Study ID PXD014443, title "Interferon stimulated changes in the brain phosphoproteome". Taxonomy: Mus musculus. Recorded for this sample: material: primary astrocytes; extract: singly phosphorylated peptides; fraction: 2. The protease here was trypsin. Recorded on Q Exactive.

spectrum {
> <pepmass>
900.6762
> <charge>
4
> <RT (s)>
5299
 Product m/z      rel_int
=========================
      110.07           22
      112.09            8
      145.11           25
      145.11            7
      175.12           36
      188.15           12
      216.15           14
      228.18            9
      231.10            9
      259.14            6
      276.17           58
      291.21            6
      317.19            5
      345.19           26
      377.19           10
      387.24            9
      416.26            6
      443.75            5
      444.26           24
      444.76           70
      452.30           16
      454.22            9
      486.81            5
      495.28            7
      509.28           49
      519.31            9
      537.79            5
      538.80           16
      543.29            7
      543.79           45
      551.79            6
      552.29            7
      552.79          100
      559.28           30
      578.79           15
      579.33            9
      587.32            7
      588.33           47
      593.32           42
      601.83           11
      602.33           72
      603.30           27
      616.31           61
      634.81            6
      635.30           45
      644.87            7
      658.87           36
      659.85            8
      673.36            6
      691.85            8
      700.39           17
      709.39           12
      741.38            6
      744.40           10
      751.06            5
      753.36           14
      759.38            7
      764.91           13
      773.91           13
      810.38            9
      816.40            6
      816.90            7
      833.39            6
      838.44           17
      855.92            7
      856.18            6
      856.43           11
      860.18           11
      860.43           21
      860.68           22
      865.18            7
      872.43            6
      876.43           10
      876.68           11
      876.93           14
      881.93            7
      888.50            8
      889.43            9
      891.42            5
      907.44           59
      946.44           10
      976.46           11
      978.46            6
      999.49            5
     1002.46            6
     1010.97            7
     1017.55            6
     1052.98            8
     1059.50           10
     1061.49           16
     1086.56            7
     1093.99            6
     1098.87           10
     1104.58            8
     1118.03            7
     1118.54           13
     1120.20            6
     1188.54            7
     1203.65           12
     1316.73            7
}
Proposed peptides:
#1 (+144.10)-AEVGK(+144.10)DESVITEEMNGK(+144.10)EM(+15.99)S(+79.97)PGHGPGETR (prob. 0.55)
#2 (+144.10)-AEVGK(+144.10)DESVITEEM(+15.99)NGK(+144.10)EMS(+79.97)PGHGPGETR (prob. 0.40)
Organism: Mus musculus
Precursor neutral mass: 3598.676 Da
Identified fragments (best match): 175.12 = y_1 | 276.17 = y_2 | 559.28 = y_5 | 616.31 = y_6 | 753.36 = y_7 | 377.19 = y_7^2+ | 810.38 = y_8 | 907.44 = y_9 | 454.22 = y_9^2+ | 216.15 = b_1 | 345.19 = b_2 | 444.26 = b_3 | 387.24 = b_5^2+ | 888.50 = b_6 | 444.76 = b_6^2+ | 1017.55 = b_7 | 509.28 = b_7^2+ | 1104.58 = b_8 | 552.79 = b_8^2+ | 1203.65 = b_9 | 602.33 = b_9^2+ | 1316.73 = b_10 | 658.87 = b_10^2+ | 709.39 = b_11^2+ | 773.91 = b_12^2+ | 838.44 = b_13^2+ | 259.14 = y_2-17 | 889.43 = y_9-18 | 976.46 = y_10-98 | 543.79 = b_8-18^2+ | 593.32 = b_9-18^2+ | 700.39 = b_11-18^2+ | 764.91 = b_12-18^2+ | 188.15 = a_1 | 317.19 = a_2 | 416.26 = a_3 | 231.10 = int TE | 110.07 = H immonium | 112.09 = R-17 immonium | 145.11 = cleaved tag